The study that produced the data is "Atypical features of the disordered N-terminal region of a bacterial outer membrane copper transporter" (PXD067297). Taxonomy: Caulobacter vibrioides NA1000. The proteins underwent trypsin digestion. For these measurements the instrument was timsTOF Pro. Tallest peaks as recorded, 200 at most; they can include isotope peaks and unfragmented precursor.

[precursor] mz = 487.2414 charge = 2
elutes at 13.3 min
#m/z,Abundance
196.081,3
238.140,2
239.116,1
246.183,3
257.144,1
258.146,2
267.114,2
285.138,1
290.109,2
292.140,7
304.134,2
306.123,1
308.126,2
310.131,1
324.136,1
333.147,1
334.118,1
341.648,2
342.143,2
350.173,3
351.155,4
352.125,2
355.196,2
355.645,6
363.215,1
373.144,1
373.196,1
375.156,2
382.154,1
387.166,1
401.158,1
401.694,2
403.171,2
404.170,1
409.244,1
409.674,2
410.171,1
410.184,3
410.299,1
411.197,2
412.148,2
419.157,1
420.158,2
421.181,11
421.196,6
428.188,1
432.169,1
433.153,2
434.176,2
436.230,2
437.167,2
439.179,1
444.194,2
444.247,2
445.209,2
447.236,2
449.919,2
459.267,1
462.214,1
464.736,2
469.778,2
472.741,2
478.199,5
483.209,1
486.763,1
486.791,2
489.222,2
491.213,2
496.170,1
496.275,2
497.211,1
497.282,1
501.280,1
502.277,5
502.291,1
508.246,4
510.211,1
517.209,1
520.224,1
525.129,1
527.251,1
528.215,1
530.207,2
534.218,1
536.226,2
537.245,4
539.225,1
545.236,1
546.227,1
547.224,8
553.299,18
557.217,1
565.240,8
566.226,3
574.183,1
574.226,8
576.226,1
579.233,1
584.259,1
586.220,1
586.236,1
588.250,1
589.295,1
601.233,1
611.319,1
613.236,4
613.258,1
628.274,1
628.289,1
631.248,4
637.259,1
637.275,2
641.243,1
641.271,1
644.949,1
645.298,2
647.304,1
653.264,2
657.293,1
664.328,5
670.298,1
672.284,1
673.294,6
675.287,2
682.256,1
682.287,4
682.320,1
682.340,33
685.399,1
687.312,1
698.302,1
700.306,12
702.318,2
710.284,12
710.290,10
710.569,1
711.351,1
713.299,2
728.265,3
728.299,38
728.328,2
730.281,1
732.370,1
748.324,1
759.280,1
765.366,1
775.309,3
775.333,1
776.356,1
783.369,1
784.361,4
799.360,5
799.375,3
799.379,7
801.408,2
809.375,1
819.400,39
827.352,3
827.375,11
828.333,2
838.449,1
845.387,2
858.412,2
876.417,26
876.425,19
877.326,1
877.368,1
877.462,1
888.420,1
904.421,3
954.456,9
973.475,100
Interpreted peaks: 246.18 is y(2) +VK, 409.24 is y(3) +Y, 496.28 is y(4) +S, 553.30 is y(5) +G, 682.34 is y(6) +E, 819.40 is y(7) +H, 876.43 is y(8) +G, 292.14 is b(3) +PGH, 421.18 is b(4) +E, 478.20 is b(5) +G, 565.24 is b(6) +S, 728.30 is b(7) +Y, 827.38 is b(8) +V, 664.33 is y(6)-H2O, 401.69 is y(7)-NH3(2+), 858.41 is y(8)-H2O, 403.17 is b(4)-H2O, 547.22 is b(6)-H2O, 710.29 is b(7)-H2O, 355.65 is b(7)-H2O(2+), 537.25 is a(6), 700.31 is a(7), 799.38 is a(8), 973.48 is parent, 308.13 is GSY internal, 350.17 is SYV internal, 437.17 is EGSY internal, 497.28 is y(4) isotope
Match: PGHEGSYVK
Certainty: 99%
Monoisotopic mass: 972.4665 Da
Mass error: +1.8 ppm
Share of listed intensity explained: 54%
Backbone bonds with an ion: 8 of 8
Protein: Large ribosomal subunit protein uL3 (rplC, Q9A8V3)
Protein positions: 200-208
Neutral mass: 972.468 Da
Cleavage: one end was not made by the enzyme